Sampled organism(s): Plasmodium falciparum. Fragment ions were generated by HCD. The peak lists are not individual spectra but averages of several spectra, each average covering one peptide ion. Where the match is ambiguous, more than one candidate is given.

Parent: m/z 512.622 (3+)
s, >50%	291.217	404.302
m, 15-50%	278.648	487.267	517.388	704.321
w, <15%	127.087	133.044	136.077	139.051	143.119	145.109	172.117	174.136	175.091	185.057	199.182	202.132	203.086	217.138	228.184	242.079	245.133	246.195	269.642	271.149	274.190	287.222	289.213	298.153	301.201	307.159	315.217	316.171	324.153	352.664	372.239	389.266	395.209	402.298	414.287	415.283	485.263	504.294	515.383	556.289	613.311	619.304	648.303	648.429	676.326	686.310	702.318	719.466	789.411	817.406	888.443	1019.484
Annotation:
ion	m/z
Imm-C(cam)	133.044
tag ion	145.109
a1	174.136
internal AM-CO	175.091
b1	202.132
internal AM	203.086
internal ML-CO	217.138
internal ML	245.133
y1-NH3	274.190
a2	287.222
y1	291.217
b2	315.217
internal IAM	316.171
b3	372.239
y2	404.302
b4	487.267
y3	517.388
y4	648.429
a6	676.326
b6-H2O	686.310
b6	704.321
y5	719.466
a7	789.411
b7	817.406
b8	888.443
b9	1019.484
Likeliest peptide: [iTRAQ4plex]-GIGDC[Carbamidomethyl]GIAMLIK[iTRAQ4plex] - 0.99
Explained intensity: 76%; Residues the ladder does not order: C5-G6